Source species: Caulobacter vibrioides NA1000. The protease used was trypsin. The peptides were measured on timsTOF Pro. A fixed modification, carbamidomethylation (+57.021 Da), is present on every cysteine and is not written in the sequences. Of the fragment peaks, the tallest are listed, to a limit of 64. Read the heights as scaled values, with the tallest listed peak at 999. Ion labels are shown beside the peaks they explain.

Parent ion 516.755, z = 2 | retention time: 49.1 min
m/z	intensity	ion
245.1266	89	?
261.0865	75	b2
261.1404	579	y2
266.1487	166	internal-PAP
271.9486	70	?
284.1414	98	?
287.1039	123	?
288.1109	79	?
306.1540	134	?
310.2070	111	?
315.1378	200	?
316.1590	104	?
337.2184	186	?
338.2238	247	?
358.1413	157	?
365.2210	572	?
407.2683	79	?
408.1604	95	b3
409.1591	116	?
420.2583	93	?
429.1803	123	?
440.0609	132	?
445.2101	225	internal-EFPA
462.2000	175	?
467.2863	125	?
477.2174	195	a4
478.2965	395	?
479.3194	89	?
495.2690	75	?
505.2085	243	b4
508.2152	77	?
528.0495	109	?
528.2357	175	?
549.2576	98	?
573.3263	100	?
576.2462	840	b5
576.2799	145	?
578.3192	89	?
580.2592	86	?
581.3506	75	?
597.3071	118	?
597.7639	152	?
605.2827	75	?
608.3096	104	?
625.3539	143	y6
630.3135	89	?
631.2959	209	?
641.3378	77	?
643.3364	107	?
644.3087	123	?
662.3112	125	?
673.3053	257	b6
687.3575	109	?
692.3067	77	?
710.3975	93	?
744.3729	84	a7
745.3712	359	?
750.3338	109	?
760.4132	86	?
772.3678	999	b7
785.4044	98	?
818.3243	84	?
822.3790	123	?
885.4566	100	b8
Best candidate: MEFPAPVIE - 0.99
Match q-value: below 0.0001 | Protein match: Elongation factor G (fusA, B8H414) | Protein positions: 402-410 | Specificity: one end was not made by the enzyme